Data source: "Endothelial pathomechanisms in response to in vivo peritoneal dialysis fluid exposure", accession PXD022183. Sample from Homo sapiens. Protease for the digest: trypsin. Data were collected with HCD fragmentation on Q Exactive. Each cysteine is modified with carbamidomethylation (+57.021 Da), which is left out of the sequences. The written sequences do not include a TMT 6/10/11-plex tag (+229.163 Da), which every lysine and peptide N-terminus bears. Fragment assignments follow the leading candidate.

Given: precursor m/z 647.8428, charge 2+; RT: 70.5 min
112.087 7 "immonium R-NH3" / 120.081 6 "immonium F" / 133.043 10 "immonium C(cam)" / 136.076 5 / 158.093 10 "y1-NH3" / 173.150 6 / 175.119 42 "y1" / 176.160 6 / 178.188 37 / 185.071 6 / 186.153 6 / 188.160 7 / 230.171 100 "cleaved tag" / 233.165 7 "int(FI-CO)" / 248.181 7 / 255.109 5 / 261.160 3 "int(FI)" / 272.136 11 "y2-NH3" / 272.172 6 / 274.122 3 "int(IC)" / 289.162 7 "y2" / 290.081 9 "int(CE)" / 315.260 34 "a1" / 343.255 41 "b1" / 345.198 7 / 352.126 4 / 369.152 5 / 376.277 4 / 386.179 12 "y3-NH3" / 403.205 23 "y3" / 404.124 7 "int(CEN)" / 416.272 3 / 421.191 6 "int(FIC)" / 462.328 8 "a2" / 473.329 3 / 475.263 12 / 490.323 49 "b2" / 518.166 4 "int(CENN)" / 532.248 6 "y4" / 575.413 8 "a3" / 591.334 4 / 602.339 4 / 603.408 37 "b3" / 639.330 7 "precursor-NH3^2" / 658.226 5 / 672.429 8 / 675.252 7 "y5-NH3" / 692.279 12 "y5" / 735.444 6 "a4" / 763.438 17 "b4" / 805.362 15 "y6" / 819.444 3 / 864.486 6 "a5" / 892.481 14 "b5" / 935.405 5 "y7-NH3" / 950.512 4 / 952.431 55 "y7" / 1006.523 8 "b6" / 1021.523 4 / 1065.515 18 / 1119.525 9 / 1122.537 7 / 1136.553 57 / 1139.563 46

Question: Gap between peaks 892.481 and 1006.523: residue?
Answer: Gap of 114.042 observed, consistent with residue mass 114.043 for asparagine (N).

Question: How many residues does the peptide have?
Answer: Number of residues: 8.

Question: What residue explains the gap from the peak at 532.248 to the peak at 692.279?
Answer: Measured gap 160.031 versus residue mass 160.031: a match to cysteine (C) with carbamidomethylation.

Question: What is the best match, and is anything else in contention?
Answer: IFICENNR
Confidence: 0.99